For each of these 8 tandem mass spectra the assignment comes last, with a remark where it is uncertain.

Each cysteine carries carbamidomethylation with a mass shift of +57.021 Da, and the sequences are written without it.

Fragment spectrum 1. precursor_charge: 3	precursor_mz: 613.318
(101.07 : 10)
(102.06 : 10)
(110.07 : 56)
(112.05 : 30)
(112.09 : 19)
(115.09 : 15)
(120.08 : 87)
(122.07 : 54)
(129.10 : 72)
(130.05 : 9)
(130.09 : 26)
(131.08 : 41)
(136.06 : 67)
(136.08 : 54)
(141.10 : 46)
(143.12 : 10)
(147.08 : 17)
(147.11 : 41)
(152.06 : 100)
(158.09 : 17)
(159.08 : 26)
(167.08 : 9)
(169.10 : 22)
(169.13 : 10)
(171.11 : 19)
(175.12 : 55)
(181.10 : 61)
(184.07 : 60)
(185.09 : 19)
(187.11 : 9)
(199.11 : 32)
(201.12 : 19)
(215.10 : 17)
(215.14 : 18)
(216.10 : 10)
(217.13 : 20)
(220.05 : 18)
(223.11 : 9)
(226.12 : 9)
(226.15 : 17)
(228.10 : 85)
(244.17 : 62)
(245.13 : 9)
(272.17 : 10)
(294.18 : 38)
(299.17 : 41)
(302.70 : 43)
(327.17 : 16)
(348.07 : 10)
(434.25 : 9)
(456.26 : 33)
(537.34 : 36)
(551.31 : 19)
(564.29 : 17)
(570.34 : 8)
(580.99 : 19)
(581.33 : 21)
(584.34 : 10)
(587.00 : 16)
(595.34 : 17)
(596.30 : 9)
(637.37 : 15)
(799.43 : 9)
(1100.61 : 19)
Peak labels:
* 102.06 = imm(E)
* 110.07 = imm(H)
* 129.10 = y1-H2O
* 130.09 = y1-NH3
* 131.08 = a2
* 147.11 = y1
* 159.08 = b2
* 226.15 = y2-H2O
* 228.10 = b3-H3PO4
* 244.17 = y2
* 294.18 = internal-PPV
* 327.17 = b4-H3PO4
* 537.34 = y5
* 1100.61 = y10
Ranked matches:
* SAS(+79.97)VPTLPSLHEPPVPK picked at isotope +2 75%
* SASVPT(+79.97)LPSLHEPPVPK picked at isotope +2 5%
* anything else 20%

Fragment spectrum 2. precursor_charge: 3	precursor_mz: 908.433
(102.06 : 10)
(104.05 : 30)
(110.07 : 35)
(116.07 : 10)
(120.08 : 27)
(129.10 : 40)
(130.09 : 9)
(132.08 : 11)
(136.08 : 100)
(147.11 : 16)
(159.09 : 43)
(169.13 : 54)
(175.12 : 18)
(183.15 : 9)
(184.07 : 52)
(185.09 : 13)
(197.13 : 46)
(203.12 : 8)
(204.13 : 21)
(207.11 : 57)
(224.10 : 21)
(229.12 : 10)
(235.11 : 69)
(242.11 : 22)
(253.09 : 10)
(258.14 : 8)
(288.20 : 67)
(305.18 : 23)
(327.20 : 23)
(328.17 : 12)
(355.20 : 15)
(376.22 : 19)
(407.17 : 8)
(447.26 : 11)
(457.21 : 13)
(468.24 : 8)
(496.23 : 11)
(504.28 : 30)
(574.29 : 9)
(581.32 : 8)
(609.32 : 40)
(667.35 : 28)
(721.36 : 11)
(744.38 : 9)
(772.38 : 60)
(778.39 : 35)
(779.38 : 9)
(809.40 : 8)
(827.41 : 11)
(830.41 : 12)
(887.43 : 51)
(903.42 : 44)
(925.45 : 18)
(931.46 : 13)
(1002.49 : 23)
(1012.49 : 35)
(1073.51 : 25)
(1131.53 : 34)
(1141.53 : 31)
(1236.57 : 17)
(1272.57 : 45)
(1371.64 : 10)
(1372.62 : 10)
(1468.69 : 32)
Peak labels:
* 102.06 = imm(E)
* 104.05 = imm(M)
* 110.07 = imm(H)
* 120.08 = imm(F)
* 129.10 = y1-H2O
* 130.09 = y1-NH3
* 136.08 = imm(Y)
* 147.11 = y1
* 159.09 = imm(W)
* 185.09 = internal-PS
* 204.13 = y2
* 224.10 = internal-PSG-H2O
* 229.12 = internal-VE
* 242.11 = internal-PSG
* 258.14 = internal-SGL
* 305.18 = y3
* 355.20 = internal-PSGL
* 376.22 = y4
* 407.17 = internal-YWG
* 447.26 = y5
* 457.21 = internal-MVEP
* 468.24 = a5
* 496.23 = b5
* 504.28 = y6
* 581.32 = a6
* 609.32 = b6
* 667.35 = y7
* 772.38 = b7
* 830.41 = y8
* 887.43 = y9
* 903.42 = b8
* 1002.49 = b9
* 1073.51 = y10
* 1131.53 = b10
* 1236.57 = y11
Ranked matches:
* HGGPFLYMVEPSGLYWGYYGAATGK picked at isotope +2 99%

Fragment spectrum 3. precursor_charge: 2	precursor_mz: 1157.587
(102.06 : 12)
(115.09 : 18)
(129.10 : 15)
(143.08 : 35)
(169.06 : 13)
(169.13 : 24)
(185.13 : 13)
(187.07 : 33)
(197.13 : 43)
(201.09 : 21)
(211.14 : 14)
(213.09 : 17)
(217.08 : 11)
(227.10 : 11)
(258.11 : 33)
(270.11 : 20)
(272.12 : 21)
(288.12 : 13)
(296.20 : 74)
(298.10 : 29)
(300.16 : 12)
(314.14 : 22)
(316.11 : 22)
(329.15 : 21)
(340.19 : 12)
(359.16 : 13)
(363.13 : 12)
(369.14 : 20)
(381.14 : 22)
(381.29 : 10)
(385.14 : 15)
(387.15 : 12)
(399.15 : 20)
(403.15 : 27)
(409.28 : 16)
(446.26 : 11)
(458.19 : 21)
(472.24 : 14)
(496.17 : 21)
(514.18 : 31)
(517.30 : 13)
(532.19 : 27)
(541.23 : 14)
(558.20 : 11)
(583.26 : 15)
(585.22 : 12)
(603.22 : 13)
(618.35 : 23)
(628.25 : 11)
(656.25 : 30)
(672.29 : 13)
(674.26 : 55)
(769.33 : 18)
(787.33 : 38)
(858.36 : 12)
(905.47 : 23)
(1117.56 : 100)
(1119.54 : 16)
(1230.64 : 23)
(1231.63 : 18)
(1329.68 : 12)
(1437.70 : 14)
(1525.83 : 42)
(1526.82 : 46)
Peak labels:
* 102.06 = imm(E)
* 115.09 = a2
* 129.10 = y1-H2O
* 143.08 = b2
* 258.11 = internal-AEG
* 270.11 = internal-GET-H2O
* 272.12 = b3
* 288.12 = internal-GET
* 296.20 = internal-PVV
* 298.10 = internal-EGE-H2O
* 300.16 = internal-DAL
* 314.14 = internal-PDT
* 316.11 = internal-EGE
* 329.15 = b4
* 359.16 = internal-TADA
* 387.15 = internal-AEGE
* 403.15 = internal-GETD
* 409.28 = internal-IPVV
* 446.26 = y4
* 458.19 = b5
* 517.30 = y5
* 541.23 = b6-H2O
* 618.35 = y6
* 656.25 = b7-H2O
* 674.26 = b7
* 769.33 = b8-H2O
* 905.47 = y8
* 1117.56 = y10
* 1230.64 = y11
* 1525.83 = y14
* 1526.82 = y14 isotope
Ranked matches:
* AAEGETDIPVVIPDTWTADALK picked at isotope +2 99%

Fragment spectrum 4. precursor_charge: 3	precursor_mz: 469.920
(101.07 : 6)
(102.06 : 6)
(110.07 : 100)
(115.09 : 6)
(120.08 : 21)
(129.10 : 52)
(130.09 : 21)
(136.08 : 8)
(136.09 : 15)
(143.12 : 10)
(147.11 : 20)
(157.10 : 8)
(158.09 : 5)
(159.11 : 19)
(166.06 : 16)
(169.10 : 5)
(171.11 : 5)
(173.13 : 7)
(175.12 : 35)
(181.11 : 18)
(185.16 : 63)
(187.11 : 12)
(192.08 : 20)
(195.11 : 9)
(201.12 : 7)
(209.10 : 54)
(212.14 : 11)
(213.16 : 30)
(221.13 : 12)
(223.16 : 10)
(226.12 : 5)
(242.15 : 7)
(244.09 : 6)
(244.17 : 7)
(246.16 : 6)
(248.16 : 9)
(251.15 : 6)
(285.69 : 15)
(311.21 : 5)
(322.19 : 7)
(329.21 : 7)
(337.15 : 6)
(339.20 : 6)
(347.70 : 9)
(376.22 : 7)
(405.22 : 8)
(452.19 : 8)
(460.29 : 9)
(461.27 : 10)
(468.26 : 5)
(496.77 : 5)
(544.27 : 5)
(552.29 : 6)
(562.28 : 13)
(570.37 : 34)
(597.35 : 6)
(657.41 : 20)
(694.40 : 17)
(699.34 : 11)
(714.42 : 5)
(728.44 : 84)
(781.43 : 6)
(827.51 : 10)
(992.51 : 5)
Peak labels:
* 102.06 = imm(E)
* 110.07 = imm(H)
* 158.09 = y1-NH3
* 159.11 = a2
* 169.10 = b2-H2O
* 175.12 = y1
* 187.11 = b2
* 244.09 = internal-EGG
* 246.16 = y2
* 347.70 = y6 2+
* 460.29 = y4
* 468.26 = y9 2+
* 496.77 = y10 2+
* 552.29 = y11-H2O 2+
* 597.35 = y5
* 694.40 = y6
* 781.43 = y7
Ranked matches:
* VSVEGGPSPHTIAR picked at isotope +1 99%

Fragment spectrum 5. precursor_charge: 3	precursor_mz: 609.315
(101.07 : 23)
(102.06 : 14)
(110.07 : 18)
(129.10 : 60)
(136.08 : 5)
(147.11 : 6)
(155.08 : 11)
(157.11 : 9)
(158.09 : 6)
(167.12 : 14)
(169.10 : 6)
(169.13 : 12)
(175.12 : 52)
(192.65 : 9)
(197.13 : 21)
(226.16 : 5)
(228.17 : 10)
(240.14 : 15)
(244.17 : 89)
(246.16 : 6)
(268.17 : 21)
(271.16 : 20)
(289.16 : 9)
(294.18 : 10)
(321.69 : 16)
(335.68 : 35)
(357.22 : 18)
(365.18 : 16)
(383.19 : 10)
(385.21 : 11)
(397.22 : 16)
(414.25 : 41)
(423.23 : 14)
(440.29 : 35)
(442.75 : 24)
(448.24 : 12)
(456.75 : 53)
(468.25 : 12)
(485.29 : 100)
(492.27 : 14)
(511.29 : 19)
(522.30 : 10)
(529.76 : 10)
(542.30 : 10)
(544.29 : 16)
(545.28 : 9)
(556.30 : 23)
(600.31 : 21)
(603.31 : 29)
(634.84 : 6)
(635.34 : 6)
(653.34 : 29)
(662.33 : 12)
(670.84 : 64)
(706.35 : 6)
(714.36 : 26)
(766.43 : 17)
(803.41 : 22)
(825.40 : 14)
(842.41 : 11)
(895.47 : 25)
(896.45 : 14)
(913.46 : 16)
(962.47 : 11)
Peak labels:
* 101.07 = imm(Q)
* 102.06 = imm(E)
* 157.11 = b2 2+
* 158.09 = y1-NH3
* 169.10 = internal-AP
* 175.12 = y1
* 240.14 = internal-APA
* 246.16 = y2
* 271.16 = b4 2+
* 335.68 = b5 2+
* 397.22 = y4-NH3
* 414.25 = y4
* 448.24 = b7-NH3 2+
* 456.75 = b7 2+
* 468.25 = y5-NH3
* 485.29 = y5
* 492.27 = b8 2+
* 556.30 = b9 2+
* 600.31 = y6
* 603.31 = prec-NH3 3+
* 653.34 = b5-NH3
* 662.33 = b11-NH3 2+
* 670.84 = b11 2+
* 706.35 = b12 2+
* 714.36 = y7
* 766.43 = b6-NH3
* 825.40 = y8-NH3
* 842.41 = y8
* 895.47 = b7-NH3
* 913.46 = y9
Ranked matches:
* RRVEELEAQNDAPAAR picked at isotope +1 99%

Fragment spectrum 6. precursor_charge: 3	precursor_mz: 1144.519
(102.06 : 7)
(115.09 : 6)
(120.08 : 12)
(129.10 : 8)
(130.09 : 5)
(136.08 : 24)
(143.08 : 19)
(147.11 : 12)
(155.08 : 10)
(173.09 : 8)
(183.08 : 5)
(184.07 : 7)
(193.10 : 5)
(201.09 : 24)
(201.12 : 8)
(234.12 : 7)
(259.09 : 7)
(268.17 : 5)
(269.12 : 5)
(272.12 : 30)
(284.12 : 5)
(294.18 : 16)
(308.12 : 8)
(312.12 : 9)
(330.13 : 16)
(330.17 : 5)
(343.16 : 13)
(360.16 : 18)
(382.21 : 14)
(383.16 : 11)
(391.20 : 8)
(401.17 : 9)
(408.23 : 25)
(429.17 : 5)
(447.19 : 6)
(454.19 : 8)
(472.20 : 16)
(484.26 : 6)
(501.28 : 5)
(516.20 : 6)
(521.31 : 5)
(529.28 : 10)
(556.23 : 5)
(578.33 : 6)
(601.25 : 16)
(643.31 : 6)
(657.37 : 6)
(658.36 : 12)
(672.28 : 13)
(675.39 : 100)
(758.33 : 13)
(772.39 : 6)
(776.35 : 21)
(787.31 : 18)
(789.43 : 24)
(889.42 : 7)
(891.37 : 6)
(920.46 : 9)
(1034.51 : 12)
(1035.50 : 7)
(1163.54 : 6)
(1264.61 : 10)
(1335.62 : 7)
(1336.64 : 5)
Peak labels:
* 102.06 = imm(E)
* 115.09 = a2
* 120.08 = imm(F)
* 129.10 = y1-H2O
* 130.09 = y1-NH3
* 136.08 = imm(Y)
* 143.08 = b2
* 147.11 = y1
* 155.08 = internal-PG
* 173.09 = internal-AT
* 183.08 = internal-AE-H2O
* 201.09 = internal-AE
* 201.12 = internal-SL
* 259.09 = internal-EE
* 268.17 = internal-PGL
* 269.12 = internal-NPG
* 272.12 = b3
* 284.12 = internal-ADP
* 294.18 = y2
* 308.12 = internal-SGY
* 330.13 = internal-EAE
* 330.17 = internal-LTD
* 343.16 = b4
* 360.16 = internal-DPF
* 382.21 = internal-NPGL
* 391.20 = y3-NH3
* 401.17 = internal-AEAE
* 408.23 = y3
* 447.19 = internal-PFDS
* 454.19 = b5-H2O
* 472.20 = b5
* 521.31 = y4
* 529.28 = internal-PGLNF
* 578.33 = y5
* 601.25 = b6
* 658.36 = y6-NH3
* 672.28 = b7
* 675.39 = y6
* 772.39 = y7-NH3
* 787.31 = b8
* 789.43 = y7
* 920.46 = y8
* 1034.51 = y9
* 1163.54 = y10
* 1264.61 = y11
Ranked matches:
* AAEAEEADPFDSLTDLISGYATENMNPGLNFK picked at isotope +1 95%

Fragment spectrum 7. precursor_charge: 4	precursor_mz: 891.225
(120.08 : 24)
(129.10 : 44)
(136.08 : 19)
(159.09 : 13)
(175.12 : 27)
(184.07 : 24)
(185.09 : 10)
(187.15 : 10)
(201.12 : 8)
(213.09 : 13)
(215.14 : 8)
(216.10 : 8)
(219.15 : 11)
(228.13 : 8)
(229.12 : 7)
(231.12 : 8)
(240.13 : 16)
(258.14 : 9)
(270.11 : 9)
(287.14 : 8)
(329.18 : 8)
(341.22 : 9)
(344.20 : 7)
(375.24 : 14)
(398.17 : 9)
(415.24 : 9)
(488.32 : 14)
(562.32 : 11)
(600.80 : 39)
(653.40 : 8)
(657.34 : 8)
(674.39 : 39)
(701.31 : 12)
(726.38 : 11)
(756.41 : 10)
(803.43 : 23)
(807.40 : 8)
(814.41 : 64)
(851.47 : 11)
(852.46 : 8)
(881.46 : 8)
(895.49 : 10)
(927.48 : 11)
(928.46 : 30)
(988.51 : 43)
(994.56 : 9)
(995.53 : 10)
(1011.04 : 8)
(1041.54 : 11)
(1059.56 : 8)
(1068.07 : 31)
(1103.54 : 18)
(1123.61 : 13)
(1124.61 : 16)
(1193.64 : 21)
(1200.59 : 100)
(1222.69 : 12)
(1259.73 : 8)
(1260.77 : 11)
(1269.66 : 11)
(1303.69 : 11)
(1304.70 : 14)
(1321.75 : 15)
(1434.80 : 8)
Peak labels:
* 175.12 = y1
* 185.09 = internal-PD-CO
* 201.12 = internal-TV
* 213.09 = internal-PD
* 228.13 = internal-NI
* 229.12 = internal-VE
* 240.13 = internal-GTV-H2O
* 258.14 = internal-GTV
* 270.11 = internal-PDG
* 329.18 = y6-NH3 2+
* 341.22 = internal-NIL
* 375.24 = y3
* 398.17 = internal-PDGQ
* 488.32 = y4
* 562.32 = b12 2+
* 600.80 = y11 2+
* 653.40 = b7
* 657.34 = y12 2+
* 674.39 = y6
* 803.43 = y7
* 895.49 = b10
* 988.51 = y9
* 994.56 = b11
* 1011.04 = b20 2+
* 1059.56 = b21-NH3 2+
* 1068.07 = b21 2+
* 1103.54 = y10
* 1123.61 = b12
* 1124.61 = b22 2+
* 1200.59 = y11
* 1222.69 = b13
* 1321.75 = b14
Ranked matches:
* KPGTVGLGQGVEVVILDDKDNILPDGQEGEISIR picked at isotope +1 99%

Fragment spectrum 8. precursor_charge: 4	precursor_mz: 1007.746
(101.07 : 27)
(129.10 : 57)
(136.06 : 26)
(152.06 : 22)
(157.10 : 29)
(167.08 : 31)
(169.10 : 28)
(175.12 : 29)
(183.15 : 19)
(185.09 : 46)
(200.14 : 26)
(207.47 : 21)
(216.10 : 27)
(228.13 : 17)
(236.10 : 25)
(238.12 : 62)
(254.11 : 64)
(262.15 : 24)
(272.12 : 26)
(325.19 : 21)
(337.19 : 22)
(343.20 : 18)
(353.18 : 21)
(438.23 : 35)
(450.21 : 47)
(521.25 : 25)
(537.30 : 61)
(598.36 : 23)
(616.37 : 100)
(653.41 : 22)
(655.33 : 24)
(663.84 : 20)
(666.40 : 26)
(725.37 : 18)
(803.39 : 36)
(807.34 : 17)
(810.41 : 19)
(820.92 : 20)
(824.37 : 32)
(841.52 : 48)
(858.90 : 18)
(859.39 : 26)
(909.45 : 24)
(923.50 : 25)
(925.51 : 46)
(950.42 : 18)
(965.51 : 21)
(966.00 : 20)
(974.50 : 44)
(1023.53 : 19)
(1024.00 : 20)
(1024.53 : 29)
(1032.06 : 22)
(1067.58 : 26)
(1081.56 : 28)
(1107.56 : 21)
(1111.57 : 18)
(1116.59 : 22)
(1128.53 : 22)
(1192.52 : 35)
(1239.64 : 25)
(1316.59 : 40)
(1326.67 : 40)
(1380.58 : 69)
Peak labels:
* 101.07 = imm(Q)
* 129.10 = y1-H2O
* 228.13 = internal-VAG
* 254.11 = internal-SPS-H2O
* 272.12 = internal-SPS
* 325.19 = b6-NH3 2+
* 598.36 = y6-H2O
* 616.37 = y6
* 655.33 = b12-NH3 2+
* 663.84 = b12 2+
* 666.40 = b6
* 810.41 = y24 3+
* 841.52 = y8
* 923.50 = b8
* 974.50 = y19-H3PO4 2+
* 1024.53 = b9
* 1111.57 = b10
* 1116.59 = y23-H3PO4 2+
* 1239.64 = b11
* 1326.67 = b12
Ranked matches:
* KPLAQQQETSQSPSSVAGGVPLS(+79.97)GTSSRTAS(+79.97)PKPGTTIK picked at isotope +2 25%
* KPLAQQQETSQSPSSVAGGVPLSGTS(+79.97)SRTAS(+79.97)PKPGTTIK picked at isotope +2 15%
* KPLAQQQETSQSPSSVAGGVPLSGTSS(+79.97)RTAS(+79.97)PKPGTTIK picked at isotope +2 10%
* KPLAQQQETSQSPSSVAGGVPLSGT(+79.97)SSRTAS(+79.97)PKPGTTIK picked at isotope +2 10%
* anything else 40%

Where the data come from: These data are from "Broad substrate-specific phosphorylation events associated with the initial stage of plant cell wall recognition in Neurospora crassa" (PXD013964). The origin of the sample is Neurospora crassa. The study asks how Neurospora crassa changes protein phosphorylation in the first minutes after sensing plant cell wall-related sugars. Sucrose-grown wild-type mycelium was starved briefly, then shifted for 2 min to D-galacturonic acid plus L-rhamnose, D-glucose, D-xylose, cellobiose or glucomannodextrins, or kept for 1 h without carbon, with 4 biological replicates. Global proteome and IMAC-enriched phosphoproteome were measured label-free. Protease used: trypsin. These spectra were measured on Q Exactive.